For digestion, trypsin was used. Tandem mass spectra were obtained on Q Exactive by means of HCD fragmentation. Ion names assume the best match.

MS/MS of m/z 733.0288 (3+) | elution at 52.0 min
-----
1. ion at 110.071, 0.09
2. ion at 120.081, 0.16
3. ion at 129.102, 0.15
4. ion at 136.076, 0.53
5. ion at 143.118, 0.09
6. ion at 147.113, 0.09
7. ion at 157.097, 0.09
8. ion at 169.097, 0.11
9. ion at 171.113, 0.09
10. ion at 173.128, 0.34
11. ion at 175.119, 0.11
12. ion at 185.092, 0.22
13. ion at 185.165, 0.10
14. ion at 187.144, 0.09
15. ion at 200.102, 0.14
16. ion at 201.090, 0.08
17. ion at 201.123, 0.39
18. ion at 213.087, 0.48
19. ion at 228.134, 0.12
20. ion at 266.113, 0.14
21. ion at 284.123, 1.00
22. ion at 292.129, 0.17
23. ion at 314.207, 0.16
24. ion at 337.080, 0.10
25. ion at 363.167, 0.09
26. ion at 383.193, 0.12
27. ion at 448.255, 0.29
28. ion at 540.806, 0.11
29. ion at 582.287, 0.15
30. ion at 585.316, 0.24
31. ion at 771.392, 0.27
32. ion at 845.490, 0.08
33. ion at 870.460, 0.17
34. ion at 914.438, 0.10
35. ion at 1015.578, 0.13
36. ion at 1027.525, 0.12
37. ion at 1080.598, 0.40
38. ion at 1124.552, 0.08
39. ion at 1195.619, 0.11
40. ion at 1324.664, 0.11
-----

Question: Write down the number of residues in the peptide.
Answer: 20 amino acid residues.

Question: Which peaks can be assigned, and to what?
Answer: 147.113 y1 +K; 448.255 y4 +GPF; 585.316 y5 +H; 771.392 y6 +W; 870.460 y7 +V; 1080.598 y9 +PL; 540.806 y9(2+); 1195.619 y10 +D; 1324.664 y11 +E; 213.087 b2 +DP; 284.123 b3 +A; 383.193 b4 +V; 582.287 b7 +GAA; 129.102 y1-H2O; 266.113 b3-H2O; 185.092 a2; 143.118 internal AV-CO; 157.097 internal VG; 169.097 internal PA; 171.113 internal AV; 200.102 internal GAA; 228.134 internal AVG; 292.129 internal YQ; 363.167 internal AYQ; 110.071 imm(H); 120.081 imm(F); 136.076 imm(Y)

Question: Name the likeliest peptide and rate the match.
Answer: DPAVGAAYQEDPLVWHGPFK - almost certain, 99%

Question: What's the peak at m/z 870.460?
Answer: Ion: y7. m/z: 870.460. Corresponds to the last 7 residues (VWHGPFK), charge 1+.